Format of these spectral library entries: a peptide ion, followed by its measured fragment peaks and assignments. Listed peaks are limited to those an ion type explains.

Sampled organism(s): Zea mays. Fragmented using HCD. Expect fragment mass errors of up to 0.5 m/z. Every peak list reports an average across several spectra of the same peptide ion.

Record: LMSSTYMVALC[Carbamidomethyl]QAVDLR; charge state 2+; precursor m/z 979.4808
#1 136.07, 14.97 imm(Y)
#2 175.13, 34.40 y1
#3 217.19, 23.03 a2
#4 245.16, 18.79 b2
#5 288.22, 97.22 y2
#6 332.18, 9.67 b3
#7 403.31, 24.10 y3
#8 502.43, 13.16 y4
#9 573.40, 11.94 y5
#10 665.42, 7.68 b6-H2O
#11 683.40, 15.00 b6
#12 701.47, 19.40 y6
#13 702.50, 9.99 y6 M+1
#14 844.47, 7.90 y7-NH3
#15 861.48, 50.15 y7
#16 862.43, 25.22 y7 M+1
#17 974.59, 59.33 y8
#18 975.61, 22.89 y8 M+1
#19 1045.64, 100.00 y9
#20 1046.66, 68.80 y9 M+1
#21 1144.68, 67.92 y10
#22 1145.72, 39.43 y10 M+1
#23 1275.72, 63.04 y11
#24 1276.76, 38.75 y11 M+1
#25 1438.81, 33.84 y12
#26 1439.81, 21.50 y12 M+1
#27 1539.87, 11.15 y13
#28 1713.99, 8.07 y15
Conf.: 99%

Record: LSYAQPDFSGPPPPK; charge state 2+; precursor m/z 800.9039
#1 129.32, 8.05 y1-H2O
#2 135.99, 39.38 imm(Y)
#3 147.16, 6.74 y1
#4 173.18, 4.03 a2
#5 183.21, 3.56 b2-H2O
#6 226.13, 3.28 y2-H2O
#7 244.21, 5.75 y2
#8 341.27, 11.88 y3
#9 346.22, 16.70 b3-H2O
#10 364.22, 9.23 b3
#11 407.30, 5.28 a4
#12 417.25, 3.08 b4-H2O
#13 435.34, 10.61 b4
#14 438.35, 9.85 y4
#15 518.29, 3.12 y5-NH3
#16 519.97, 4.93 y10++
#17 535.41, 15.95 y5
#18 536.32, 4.34 y5 M+1
#19 545.37, 3.25 b5-H2O
#20 563.34, 4.85 b5
#21 574.93, 12.15 y11-H2O++
#22 592.44, 7.47 y6
#23 679.56, 20.21 y7
#24 680.42, 3.74 y7 M+1
#25 826.52, 11.32 y8
#26 827.49, 3.82 y8 M+1
#27 941.63, 3.50 y9
#28 1038.58, 100.00 y10
#29 1039.61, 41.67 y10 M+1
#30 1149.61, 12.98 y11-NH3
#31 1150.65, 5.03 y11-NH3 M+1
#32 1166.66, 4.57 y11
#33 1237.74, 9.07 y12
#34 1238.71, 6.02 y12 M+1
Conf.: 99%

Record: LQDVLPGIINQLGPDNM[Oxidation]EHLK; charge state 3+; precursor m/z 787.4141
#1 225.23, 18.90 b2-NH3
#2 242.22, 47.31 b2
#3 340.24, 10.27 b3-NH3
#4 357.26, 65.82 b3
#5 397.39, 13.75 y3
#6 428.35, 18.13 a4
#7 439.34, 11.16 b4-NH3
#8 456.35, 28.30 b4
#9 500.48, 10.47 y8++
#10 541.43, 10.75 a5
#11 723.52, 17.79 b7
#12 836.58, 17.15 b8
#13 896.76, 100.00 y16++
#14 953.35, 24.13 y17++
#15 999.58, 31.84 y8
#16 1000.58, 12.46 y8 M+1
#17 1056.59, 86.82 y9
#18 1057.56, 38.65 y9 M+1
#19 1169.64, 29.57 y10
#20 1170.65, 15.47 y10 M+1
#21 1411.76, 20.91 y12
#22 1412.77, 11.80 y12 M+1
#23 1524.89, 11.41 y13
Conf.: 99%

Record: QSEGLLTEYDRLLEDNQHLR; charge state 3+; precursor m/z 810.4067
#1 175.16, 7.68 y1
#2 199.16, 6.29 b2-NH3
#3 328.21, 7.09 b3-NH3
#4 385.20, 44.51 b4-NH3
#5 386.21, 6.93 b4-NH3 M+1
#6 425.37, 3.49 y3
#7 470.33, 11.30 y11+++
#8 498.31, 13.45 b5-NH3
#9 499.30, 3.69 b5-NH3 M+1
#10 611.41, 3.33 b6-NH3
#11 647.63, 17.03 y10++
#12 667.44, 18.66 y5
#13 668.45, 5.77 y5 M+1
#14 705.15, 4.80 y11++
#15 782.51, 6.71 y6
#16 786.64, 22.97 y12++
#17 851.22, 30.40 y13++
#18 892.79, 9.28 y14-H2O++
#19 901.76, 100.00 y14++
#20 911.51, 8.54 y7
#21 949.35, 13.11 y15-H2O++ or y15-NH3++
#22 958.27, 90.04 y15++
#23 1024.61, 4.27 y8
#24 1043.31, 10.05 y17++
#25 1137.69, 3.44 y9
Conf.: 99%